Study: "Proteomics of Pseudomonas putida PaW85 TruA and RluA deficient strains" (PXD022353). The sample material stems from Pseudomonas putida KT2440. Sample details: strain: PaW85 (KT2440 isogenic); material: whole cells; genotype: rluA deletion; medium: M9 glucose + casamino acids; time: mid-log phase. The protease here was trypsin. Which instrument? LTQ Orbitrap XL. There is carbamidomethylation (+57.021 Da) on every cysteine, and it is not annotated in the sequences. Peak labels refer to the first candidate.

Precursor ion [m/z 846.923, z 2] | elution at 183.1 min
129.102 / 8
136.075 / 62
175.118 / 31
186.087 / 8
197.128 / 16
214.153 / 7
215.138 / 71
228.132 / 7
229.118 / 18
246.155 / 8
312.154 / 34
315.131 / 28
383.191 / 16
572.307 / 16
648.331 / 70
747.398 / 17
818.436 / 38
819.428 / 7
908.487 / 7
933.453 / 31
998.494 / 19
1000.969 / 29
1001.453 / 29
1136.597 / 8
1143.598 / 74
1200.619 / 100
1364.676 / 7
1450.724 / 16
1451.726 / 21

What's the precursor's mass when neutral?
Evaluating 2 × (m/z − 1.00728) gives 1691.831 Da.

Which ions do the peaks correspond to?
175.12 [y1], 648.33 [y6], 747.40 [y7], 818.44 [y8], 933.45 [y9], 1143.60 [y11], 572.31 [y11++], 1200.62 [y12], 1450.72 [y14], 312.15 [b3-H2O], 215.14 [a2], 228.13 [int AVG], 229.12 [int LD], 383.19 [int GPLD], 136.08 [imm Y], 1451.73 [y14 iso1]

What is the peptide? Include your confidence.
#1 EISYGPLDAVGESLSR [99%]

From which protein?
Zinc metalloprotease (rseP, Q88MH3), residues 320 to 335.

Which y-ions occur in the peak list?
y1, y6, y7, y8, y9, y11, y12 and y14.

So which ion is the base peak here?
The peak at m/z 1200.619 is y12: the last 12 residues (GPLDAVGESLSR), charge 1+.

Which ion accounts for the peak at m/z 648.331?
Peak m/z 648.331 -> y6: the last 6 residues (GESLSR), charge 1+.